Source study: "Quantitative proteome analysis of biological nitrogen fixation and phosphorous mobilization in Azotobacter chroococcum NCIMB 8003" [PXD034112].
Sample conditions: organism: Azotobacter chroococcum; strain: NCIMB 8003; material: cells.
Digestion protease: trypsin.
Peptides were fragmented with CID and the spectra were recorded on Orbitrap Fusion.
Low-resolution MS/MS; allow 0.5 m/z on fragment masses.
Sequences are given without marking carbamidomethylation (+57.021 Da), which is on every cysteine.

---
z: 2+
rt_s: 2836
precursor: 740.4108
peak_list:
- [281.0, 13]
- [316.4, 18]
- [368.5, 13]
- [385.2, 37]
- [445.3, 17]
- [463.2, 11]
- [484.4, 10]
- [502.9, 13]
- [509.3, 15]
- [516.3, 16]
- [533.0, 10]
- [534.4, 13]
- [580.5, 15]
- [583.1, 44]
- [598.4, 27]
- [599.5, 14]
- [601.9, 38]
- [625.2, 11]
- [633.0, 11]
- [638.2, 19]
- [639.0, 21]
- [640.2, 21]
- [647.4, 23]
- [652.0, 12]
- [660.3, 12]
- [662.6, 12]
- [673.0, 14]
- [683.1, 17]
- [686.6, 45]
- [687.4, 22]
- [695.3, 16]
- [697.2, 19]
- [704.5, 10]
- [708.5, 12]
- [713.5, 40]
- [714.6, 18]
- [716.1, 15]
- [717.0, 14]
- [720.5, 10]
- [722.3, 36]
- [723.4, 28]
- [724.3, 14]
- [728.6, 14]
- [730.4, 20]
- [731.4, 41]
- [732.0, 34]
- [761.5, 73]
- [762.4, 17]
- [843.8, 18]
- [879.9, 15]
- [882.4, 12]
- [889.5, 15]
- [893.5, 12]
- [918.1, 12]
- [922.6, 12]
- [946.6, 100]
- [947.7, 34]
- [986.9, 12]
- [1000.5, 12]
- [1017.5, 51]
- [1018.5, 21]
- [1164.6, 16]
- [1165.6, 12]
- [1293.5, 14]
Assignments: y3 +PLR at 385.2; y4 +V at 484.4; y5 +N at 598.4; y6 +Y at 761.5; y7 +K at 889.5; y8 +G at 946.6; y9 +A at 1017.5; y10 +F at 1164.6; y10(2+) at 583.1; y11(2+) +E at 647.4; b3 +SVE at 316.4; b4 +F at 463.2; b5 +A at 534.4; b8 +GKY at 882.4; b5-H2O at 516.3; b4-H2O or y7(2+) at 445.3; precursor-H2O(2+) at 731.4; y5 M+1 at 599.5; y6 M+1 at 762.4; y8 M+1 at 947.7; y9 M+1 at 1018.5; y10 M+1 at 1165.6
Interpretation: SVEFAGKYNVPLR [almost certain]
Chemical formula: C68H106N18O19 | Precursor error: +12.8 ppm | Explained intensity: 45% | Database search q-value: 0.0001 | Neutral mass: 1478.807 Da | Order taken from the database: S1-V2, P11-R13